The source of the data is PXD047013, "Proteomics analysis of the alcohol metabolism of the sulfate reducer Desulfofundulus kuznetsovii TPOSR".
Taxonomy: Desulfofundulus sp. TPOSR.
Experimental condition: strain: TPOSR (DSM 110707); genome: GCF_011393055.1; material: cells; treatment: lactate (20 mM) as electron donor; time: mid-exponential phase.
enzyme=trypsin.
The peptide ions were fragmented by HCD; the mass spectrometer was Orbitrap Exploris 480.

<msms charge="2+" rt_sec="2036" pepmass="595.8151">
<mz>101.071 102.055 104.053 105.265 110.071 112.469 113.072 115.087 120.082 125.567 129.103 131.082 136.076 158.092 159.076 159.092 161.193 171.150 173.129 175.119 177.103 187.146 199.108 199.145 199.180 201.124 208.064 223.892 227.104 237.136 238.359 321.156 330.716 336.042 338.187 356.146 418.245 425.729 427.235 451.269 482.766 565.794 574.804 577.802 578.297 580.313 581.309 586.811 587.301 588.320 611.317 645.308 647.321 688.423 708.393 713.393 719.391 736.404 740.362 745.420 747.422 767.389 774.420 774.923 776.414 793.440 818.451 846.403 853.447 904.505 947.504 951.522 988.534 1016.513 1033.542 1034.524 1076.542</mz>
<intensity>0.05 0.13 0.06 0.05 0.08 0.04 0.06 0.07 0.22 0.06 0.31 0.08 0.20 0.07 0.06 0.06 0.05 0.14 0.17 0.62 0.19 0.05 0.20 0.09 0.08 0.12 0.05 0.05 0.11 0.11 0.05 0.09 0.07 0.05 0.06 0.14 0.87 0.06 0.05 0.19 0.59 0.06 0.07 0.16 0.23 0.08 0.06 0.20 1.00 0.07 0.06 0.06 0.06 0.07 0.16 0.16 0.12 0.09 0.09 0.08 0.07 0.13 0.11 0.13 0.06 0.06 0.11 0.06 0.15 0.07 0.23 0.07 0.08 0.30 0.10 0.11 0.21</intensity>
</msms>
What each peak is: 175.119 -> y1 +R, 338.187 -> y2 +Y, 451.269 -> y3 +I, 580.313 -> y4 +E, 418.245 -> y6(2+) +VR, 482.766 -> y7(2+) +E, 227.104 -> b2 +PE, 356.146 -> b3 +E, 611.317 -> b5 +VR, 740.362 -> b6 +E, 853.447 -> b7 +I, 1016.513 -> b8 +Y, 158.092 -> y1-17, 321.156 -> y2-17, 719.391 -> y5-17, 818.451 -> y6-17, 947.504 -> y7-17, 1076.542 -> y8-17, 199.108 -> a2, 586.811 -> parent-18(2+), 587.301 -> parent-17(2+), 102.055 -> E immonium, 136.076 -> Y immonium
Best hit: PEEVREIYR
Reliability: very strong, 99%
Competing matches: -
Formula: C52H83N15O17; Calculated monoisotopic mass: 1189.6091 Da; Error: +5.5 ppm; Intensity explained: 54%; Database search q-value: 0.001; Precursor neutral mass: 1189.616 Da; Order taken from the database: P1-E2, V4-R5